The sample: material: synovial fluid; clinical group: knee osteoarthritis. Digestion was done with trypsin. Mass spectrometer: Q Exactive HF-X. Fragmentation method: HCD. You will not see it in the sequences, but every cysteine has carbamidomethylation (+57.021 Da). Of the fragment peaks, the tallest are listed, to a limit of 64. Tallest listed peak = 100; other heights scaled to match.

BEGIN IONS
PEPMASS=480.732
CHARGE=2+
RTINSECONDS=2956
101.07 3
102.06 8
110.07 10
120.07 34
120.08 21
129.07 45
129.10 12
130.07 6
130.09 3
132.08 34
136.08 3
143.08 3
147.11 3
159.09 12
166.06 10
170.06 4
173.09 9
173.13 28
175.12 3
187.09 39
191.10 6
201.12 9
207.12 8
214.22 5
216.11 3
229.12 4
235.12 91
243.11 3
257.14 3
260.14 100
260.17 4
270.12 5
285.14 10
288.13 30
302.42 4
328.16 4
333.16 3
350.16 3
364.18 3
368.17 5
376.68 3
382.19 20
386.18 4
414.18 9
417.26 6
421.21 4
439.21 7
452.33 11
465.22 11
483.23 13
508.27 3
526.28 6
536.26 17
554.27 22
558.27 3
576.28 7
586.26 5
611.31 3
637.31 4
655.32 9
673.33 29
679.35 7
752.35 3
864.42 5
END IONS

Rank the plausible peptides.
TWPHFTAT
Conf.: 0.98

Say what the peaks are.
102.06 y1-H2O, 110.07 immonium H, 120.07 y1, 120.08 immonium F, 159.09 immonium W, 173.09 y2-H2O, 191.10 y2, 260.14 a2, 270.12 b2-H2O, 288.13 b2, 328.16 y6-H2O++, 368.17 internal HFT-H2O, 376.68 b6-H2O++, 382.19 internal PHF, 386.18 internal HFT, 421.21 b7++, 439.21 y4, 483.23 internal PHFT, 554.27 internal PHFTA, 558.27 y5-H2O, 576.28 y5, 655.32 y6-H2O, 673.33 y6, 752.35 b6-H2O

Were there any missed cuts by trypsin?
None.

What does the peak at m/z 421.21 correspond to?
The identity of the m/z 421.21 peak is b7++: the first 7 residues (TWPHFTA), charge 2+.

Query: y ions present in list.
y1, y2, y4, y5 and y6.

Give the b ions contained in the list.
b2 and b7.